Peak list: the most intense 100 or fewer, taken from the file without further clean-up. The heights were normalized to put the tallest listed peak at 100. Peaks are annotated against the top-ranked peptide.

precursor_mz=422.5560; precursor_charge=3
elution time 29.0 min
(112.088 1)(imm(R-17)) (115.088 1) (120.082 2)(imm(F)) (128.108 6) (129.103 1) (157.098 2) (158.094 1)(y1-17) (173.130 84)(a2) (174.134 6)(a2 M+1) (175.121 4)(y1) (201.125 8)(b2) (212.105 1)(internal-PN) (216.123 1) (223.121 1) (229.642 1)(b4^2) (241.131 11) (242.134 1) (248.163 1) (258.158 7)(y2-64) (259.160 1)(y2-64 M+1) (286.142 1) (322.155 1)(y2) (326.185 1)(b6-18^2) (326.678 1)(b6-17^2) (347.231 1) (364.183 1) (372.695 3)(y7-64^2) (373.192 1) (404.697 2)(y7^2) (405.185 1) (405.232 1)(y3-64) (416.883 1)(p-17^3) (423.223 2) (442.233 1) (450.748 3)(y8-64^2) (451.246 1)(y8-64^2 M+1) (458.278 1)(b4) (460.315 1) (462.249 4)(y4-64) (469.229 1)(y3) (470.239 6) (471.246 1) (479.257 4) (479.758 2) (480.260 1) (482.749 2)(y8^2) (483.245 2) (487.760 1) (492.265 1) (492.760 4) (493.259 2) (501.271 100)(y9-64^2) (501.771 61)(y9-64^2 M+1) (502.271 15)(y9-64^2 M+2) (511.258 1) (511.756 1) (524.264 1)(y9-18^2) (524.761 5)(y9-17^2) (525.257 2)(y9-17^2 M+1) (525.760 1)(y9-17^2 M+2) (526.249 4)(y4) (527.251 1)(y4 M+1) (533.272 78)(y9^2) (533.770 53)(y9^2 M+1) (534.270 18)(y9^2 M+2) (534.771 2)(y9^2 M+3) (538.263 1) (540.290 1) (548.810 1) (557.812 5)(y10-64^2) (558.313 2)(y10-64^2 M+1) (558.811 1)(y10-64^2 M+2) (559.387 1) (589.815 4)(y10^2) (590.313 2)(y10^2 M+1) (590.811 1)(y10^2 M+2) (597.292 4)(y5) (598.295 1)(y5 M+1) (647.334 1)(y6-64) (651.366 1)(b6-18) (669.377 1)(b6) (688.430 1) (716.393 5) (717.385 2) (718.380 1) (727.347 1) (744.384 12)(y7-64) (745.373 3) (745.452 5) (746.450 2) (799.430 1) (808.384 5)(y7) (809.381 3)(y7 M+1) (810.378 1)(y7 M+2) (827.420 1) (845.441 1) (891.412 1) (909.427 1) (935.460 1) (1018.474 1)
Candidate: SITRPNAGFM(+15.99)R [99%]
PTMs: oxidation on M10
Chemical formula: C53H88N18O16S
Precursor mass error: +9.1 ppm
Matched intensity: 86%
Bond coverage: 9 of 10
Source protein: Protein phosphatase Slingshot homolog 1 (SSH1, Q8WYL5)
Location: 428-438
Neutral mass: 1264.646 Da
Stretches of unproven order: P5-N6

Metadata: Organism: Homo sapiens. Digestion was done with trypsin. Dissociation method: HCD.